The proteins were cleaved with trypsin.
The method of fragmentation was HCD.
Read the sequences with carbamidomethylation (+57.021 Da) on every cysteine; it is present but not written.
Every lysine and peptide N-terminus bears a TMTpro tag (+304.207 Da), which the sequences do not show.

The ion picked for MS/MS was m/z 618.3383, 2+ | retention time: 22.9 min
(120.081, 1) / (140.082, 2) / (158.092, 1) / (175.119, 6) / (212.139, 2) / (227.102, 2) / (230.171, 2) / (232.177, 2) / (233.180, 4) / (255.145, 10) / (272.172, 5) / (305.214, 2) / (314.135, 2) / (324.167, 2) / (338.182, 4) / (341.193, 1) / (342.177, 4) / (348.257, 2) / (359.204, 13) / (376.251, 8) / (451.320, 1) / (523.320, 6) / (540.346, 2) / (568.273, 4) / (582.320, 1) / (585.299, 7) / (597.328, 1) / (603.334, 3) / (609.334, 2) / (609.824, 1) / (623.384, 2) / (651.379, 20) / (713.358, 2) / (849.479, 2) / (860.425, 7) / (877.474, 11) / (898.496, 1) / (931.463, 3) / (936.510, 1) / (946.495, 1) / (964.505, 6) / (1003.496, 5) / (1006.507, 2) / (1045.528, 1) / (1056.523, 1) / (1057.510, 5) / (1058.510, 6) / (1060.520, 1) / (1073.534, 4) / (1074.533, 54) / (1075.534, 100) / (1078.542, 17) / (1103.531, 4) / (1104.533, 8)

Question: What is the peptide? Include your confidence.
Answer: AFQPESPR
Confidence: near certain
Next best: n/a

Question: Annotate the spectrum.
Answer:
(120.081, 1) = F immonium / (140.082, 2) = n/a / (158.092, 1) = y1-NH3 / (175.119, 6) = y1 / (212.139, 2) = n/a / (227.102, 2) = n/a / (230.171, 2) = n/a / (232.177, 2) = n/a / (233.180, 4) = n/a / (255.145, 10) = y2-NH3 / (272.172, 5) = y2 / (305.214, 2) = tag ion / (314.135, 2) = int PES / (324.167, 2) = n/a / (338.182, 4) = n/a / (341.193, 1) = y3-H2O / (342.177, 4) = y3-NH3 / (348.257, 2) = a1 / (359.204, 13) = y3 / (376.251, 8) = b1 / (451.320, 1) = n/a / (523.320, 6) = b2 / (540.346, 2) = n/a / (568.273, 4) = y5-NH3 / (582.320, 1) = n/a / (585.299, 7) = y5 / (597.328, 1) = n/a / (603.334, 3) = n/a / (609.334, 2) = p-H2O(2+) / (609.824, 1) = p-NH3(2+) / (623.384, 2) = a3 / (651.379, 20) = b3 / (713.358, 2) = y6 / (849.479, 2) = a5 / (860.425, 7) = y7 / (877.474, 11) = b5 / (898.496, 1) = n/a / (931.463, 3) = n/a / (936.510, 1) = a6 / (946.495, 1) = b6-H2O / (964.505, 6) = b6 / (1003.496, 5) = n/a / (1006.507, 2) = n/a / (1045.528, 1) = n/a / (1056.523, 1) = n/a / (1057.510, 5) = n/a / (1058.510, 6) = n/a / (1060.520, 1) = n/a / (1073.534, 4) = n/a / (1074.533, 54) = n/a / (1075.534, 100) = n/a / (1078.542, 17) = n/a / (1103.531, 4) = n/a / (1104.533, 8) = n/a

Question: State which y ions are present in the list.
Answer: y1, y2, y3, y5, y6 and y7.

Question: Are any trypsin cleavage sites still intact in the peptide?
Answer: No missed cleavages.

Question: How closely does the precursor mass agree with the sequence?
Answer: m/z calculated: 618.3388. Resulting error: -0.8 ppm.

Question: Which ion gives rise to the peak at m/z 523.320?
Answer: Peak m/z 523.320 -> b2: the first 2 residues (AF), charge 1+.